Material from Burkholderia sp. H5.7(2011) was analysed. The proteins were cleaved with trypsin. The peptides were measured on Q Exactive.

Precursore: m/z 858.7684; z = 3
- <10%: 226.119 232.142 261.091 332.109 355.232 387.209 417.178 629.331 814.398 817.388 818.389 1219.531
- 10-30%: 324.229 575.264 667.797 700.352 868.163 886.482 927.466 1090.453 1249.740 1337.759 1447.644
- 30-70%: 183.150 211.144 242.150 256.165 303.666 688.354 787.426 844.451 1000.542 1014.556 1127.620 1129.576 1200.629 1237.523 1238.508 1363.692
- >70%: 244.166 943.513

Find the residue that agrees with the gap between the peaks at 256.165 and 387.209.
It works out to 131.044, which fits methionine (M) (residue mass 131.040).

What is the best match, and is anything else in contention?
GVVMELDDC[Carbamidomethyl]AFPLLAGVVITDDPK [very strong, 99%]

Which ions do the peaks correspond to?
943.51 -> y9+, 244.17 -> y2+, 787.43 -> y7+, 211.14 -> internal PL, 688.35 -> y6+, 1014.56 -> y10+, 256.17 -> b3+, 1127.62 -> y11+, 183.15 -> internal PL-CO, 1237.52 -> b11+, 324.23 -> internal PLL, 1090.45 -> b10+, 575.26 -> y5+, 1337.76 -> y13+, 1447.64 -> b13+, 886.48 -> y8+, 1219.53 -> b11-H2O+, 629.33 -> b6+, 332.11 -> internal TDD, 387.21 -> b4+, 261.09 -> internal ME
Likely also present: AVALYAEGVADAILEGR (2+, m/z 859.47): 232.14 -> y2+, 242.15 -> b3+, 355.23 -> b4+, 844.45 -> y8+, 1000.54 -> y10+, 1200.63 -> y12+, 1363.69 -> y13+